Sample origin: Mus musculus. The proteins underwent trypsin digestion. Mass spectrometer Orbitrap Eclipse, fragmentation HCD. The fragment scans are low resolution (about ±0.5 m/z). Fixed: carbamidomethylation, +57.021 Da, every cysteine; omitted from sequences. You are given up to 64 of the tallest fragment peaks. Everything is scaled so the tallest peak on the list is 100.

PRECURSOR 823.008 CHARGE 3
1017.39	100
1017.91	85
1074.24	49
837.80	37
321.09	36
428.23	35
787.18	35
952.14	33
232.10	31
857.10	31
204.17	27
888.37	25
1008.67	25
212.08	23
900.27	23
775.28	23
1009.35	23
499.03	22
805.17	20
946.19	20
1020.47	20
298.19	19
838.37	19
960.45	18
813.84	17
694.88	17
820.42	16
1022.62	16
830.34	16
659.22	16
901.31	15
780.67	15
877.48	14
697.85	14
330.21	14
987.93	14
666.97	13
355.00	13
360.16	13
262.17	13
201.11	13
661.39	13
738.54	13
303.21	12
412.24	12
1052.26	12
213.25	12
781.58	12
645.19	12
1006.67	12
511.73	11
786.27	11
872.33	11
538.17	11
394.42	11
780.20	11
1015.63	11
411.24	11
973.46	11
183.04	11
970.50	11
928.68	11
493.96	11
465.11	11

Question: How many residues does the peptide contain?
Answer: Residues: 21.

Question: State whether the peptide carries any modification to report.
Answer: None to report.

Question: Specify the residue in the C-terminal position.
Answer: Alanine, A.

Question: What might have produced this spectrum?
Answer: NPTDACQLNYDMHNPFDICAA
Probability: 99%

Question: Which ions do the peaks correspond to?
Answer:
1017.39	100 [b17^2]
1017.91	85 [none]
1074.24	49 [b18^2]
837.80	37 [b14^2]
321.09	36 [y3]
428.23	35 [b4]
787.18	35 [b7]
952.14	33 [none]
232.10	31 [none]
857.10	31 [none]
204.17	27 [none]
888.37	25 [none]
1008.67	25 [none]
212.08	23 [b2]
900.27	23 [b8]
775.28	23 [y7-18 or y13-18^2]
1009.35	23 [none]
499.03	22 [b5]
805.17	20 [none]
946.19	20 [none]
1020.47	20 [y17^2]
298.19	19 [none]
838.37	19 [none]
960.45	18 [none]
813.84	17 [none]
694.88	17 [none]
820.42	16 [none]
1022.62	16 [none]
830.34	16 [none]
659.22	16 [b6]
901.31	15 [b8+i]
780.67	15 [b13^2]
877.48	14 [b15-18^2]
697.85	14 [none]
330.21	14 [none]
987.93	14 [none]
666.97	13 [none]
355.00	13 [none]
360.16	13 [none]
262.17	13 [none]
201.11	13 [none]
661.39	13 [none]
738.54	13 [none]
303.21	12 [none]
412.24	12 [none]
1052.26	12 [none]
213.25	12 [none]
781.58	12 [none]
645.19	12 [none]
1006.67	12 [none]
511.73	11 [none]
786.27	11 [none]
872.33	11 [none]
538.17	11 [none]
394.42	11 [none]
780.20	11 [none]
1015.63	11 [none]
411.24	11 [none]
973.46	11 [none]
183.04	11 [none]
970.50	11 [none]
928.68	11 [none]
493.96	11 [none]
465.11	11 [none]

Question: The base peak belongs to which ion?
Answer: The peak at m/z 1017.39 is assigned to b17^2, which represents the first 17 residues (NPTDACQLNYDMHNPFD), charge 2+.